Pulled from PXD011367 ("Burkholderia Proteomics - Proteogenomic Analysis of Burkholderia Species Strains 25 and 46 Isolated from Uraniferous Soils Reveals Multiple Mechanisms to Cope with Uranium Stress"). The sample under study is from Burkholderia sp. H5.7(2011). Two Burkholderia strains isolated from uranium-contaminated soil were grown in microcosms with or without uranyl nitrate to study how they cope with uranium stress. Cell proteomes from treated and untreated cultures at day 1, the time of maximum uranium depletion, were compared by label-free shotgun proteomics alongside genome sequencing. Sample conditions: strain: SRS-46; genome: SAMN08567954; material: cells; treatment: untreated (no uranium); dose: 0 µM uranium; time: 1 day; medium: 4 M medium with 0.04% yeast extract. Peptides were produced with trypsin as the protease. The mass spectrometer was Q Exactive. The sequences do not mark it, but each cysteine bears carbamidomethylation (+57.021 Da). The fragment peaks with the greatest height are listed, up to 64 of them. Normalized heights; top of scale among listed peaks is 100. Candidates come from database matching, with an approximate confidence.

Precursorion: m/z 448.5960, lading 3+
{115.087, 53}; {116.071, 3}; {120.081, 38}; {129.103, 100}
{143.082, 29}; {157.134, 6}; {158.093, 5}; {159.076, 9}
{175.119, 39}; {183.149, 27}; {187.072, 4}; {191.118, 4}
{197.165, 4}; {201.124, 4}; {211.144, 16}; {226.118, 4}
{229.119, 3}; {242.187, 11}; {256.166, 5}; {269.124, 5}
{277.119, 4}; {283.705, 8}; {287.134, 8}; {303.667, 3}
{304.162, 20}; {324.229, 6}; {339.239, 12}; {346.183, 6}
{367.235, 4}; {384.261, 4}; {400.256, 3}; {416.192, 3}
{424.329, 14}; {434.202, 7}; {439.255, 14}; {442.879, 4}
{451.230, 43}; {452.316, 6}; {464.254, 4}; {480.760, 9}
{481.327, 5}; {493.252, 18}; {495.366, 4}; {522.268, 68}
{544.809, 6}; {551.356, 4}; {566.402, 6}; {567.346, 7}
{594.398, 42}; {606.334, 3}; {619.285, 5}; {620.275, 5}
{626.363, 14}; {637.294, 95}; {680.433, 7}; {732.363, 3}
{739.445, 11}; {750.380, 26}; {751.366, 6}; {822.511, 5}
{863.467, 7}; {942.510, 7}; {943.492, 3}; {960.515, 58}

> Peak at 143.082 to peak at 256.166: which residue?
The spacing comes out at 113.084. That corresponds to leucine or isoleucine (L/I), residue mass 113.084.

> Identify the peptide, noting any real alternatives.
AALKPILDAFER, probability 99%

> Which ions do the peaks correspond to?
115.087: a2
120.081: immonium F
143.082: b2
158.093: y1-NH3
159.076: internal DA-CO
175.119: y1
183.149: internal PI-CO
187.072: internal DA
201.124: internal LD-CO
211.144: internal PI
226.118: y3++
229.119: internal LD
242.187: internal LK
256.166: b3
277.119: internal FE
287.134: y2-NH3
304.162: y2
324.229: internal PIL
339.239: internal LKP
367.235: b4-NH3
384.261: b4
434.202: y3-NH3
439.255: internal PILD
451.230: y3
480.760: y8++
522.268: y4
544.809: y9++
566.402: a6
594.398: b6
619.285: y5-H2O
620.275: y5-NH3
637.294: y5
732.363: y6-H2O
750.380: y6
822.511: b8
863.467: y7
942.510: y8-H2O
943.492: y8-NH3
960.515: y8

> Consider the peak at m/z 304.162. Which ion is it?
m/z 304.162 = y2; the last 2 residues (ER), charge 1+.

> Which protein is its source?
ATP phosphoribosyltransferase (hisG, A0AAU8U956, Burkholderia ubonensis), residues 204 to 215 (other genes whose proteins hold it: 1).